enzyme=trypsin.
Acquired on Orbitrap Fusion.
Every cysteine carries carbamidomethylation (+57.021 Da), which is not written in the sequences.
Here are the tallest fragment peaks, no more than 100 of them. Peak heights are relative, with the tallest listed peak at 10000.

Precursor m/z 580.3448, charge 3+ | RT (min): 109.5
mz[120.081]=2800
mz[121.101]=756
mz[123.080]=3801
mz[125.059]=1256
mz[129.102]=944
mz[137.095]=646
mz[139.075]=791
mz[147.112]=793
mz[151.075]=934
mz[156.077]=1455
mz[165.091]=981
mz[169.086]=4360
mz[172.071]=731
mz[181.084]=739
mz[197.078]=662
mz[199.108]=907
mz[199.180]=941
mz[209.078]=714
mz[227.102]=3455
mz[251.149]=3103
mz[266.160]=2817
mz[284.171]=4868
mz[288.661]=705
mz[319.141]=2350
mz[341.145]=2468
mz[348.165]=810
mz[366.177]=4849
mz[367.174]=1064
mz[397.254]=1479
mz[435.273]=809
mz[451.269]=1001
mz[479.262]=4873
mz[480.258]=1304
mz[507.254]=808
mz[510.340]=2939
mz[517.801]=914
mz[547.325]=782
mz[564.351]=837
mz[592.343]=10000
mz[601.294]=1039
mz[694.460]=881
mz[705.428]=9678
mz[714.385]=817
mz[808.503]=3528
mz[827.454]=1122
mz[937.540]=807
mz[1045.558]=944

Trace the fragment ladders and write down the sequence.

The precursor ion at m/z 580.3448 carries charge 3+, so its neutral mass is 1738.013 Da.

From a start of water plus a proton (19.018), the y ions read from the C-terminal end:
y1 147.112: +128.094 = K
y2 284.171: +137.059 = H
y3 397.254: +113.083 = L/I
y4 510.340: +113.086 = L/I
y6 694.460: +184.120 = a gap consistent with A + L/I
y7 808.503: +114.043 = N
y8 937.540: +129.037 = E
Last y ion to MH+: 801.48 = unidentified residues

Start at 1.007 (a proton) and follow the b series from the N-terminus:
b(n) 366.177: +365.170 = unidentified residues
b(n) 479.262: +113.085 = L/I
b(n) 592.343: +113.081 = L/I
b(n) 705.428: +113.085 = L/I
b(n) 1045.558: +340.130 = unidentified residues

Given the precursor mass, the b ion at 705.428 and the y ion at 937.540 break bonds that are 97.06 apart: P

These steps get as far as {365.170}LLLPEN{184.120}LLHK, leaving the gaps open. Leu and Ile weigh the same, so both are written L.

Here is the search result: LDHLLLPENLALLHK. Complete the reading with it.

365.170 Da is LDH, whose residues add up to 365.170.
184.120 Da is LA, whose residues add up to 184.121.
The whole peptide comes to 1738.014 Da, against 1738.013 measured.

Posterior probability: 0.99
Ion assignments: b5 = 592.343; b6 = 705.428; b4 = 479.262; y2 = 284.171; b3 = 366.177; y7 = 808.503; internal-PE = 227.102; internal-HL = 251.149; y4 = 510.340; y2-H2O = 266.160; internal-PEN = 341.145; y3 = 397.254; y1-H2O = 129.102; b9 = 1045.558; y9++ = 517.801; internal-PE-CO = 199.108; y6 = 694.460; y5-NH3 = 564.351; b3-H2O = 348.165; internal-ALLH = 435.273; y8 = 937.540; y1 = 147.112